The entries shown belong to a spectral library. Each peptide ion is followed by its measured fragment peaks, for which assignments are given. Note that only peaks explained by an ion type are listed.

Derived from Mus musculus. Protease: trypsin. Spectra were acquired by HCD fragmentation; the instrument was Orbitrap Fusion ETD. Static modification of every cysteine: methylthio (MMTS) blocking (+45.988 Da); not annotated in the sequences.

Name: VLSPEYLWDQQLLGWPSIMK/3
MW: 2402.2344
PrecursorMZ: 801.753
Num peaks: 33
147.113 8 y1
159.092 35 immonium W
167.082 7 internal-SP-H2O
185.092 12 internal-SP
185.165 25 a2
213.160 23 b2
227.103 19 internal-PE
244.094 9 internal-DQ
278.154 16 y2
280.166 13 internal-LSP-H2O
298.177 17 internal-LSP
300.192 10 b3
314.136 10 internal-SPE
372.153 8 internal-DQQ
390.167 21 internal-PEY
391.239 7 y3
429.217 7 internal-PSIM
430.174 6 internal-WDQ
477.200 8 internal-SPEY
485.240 6 internal-DQQL
503.252 14 internal-PEYL
557.313 6 y5-H2O
558.233 6 internal-WDQQ
575.324 100 y5
689.347 21 b6
761.403 22 y6
784.422 10 b7-H2O
804.361 7 internal-PEYLWD
818.425 78 y7
931.508 52 y8
988.516 9 b8
1044.592 20 y9
1359.660 6 b11
Estimated probability: 99%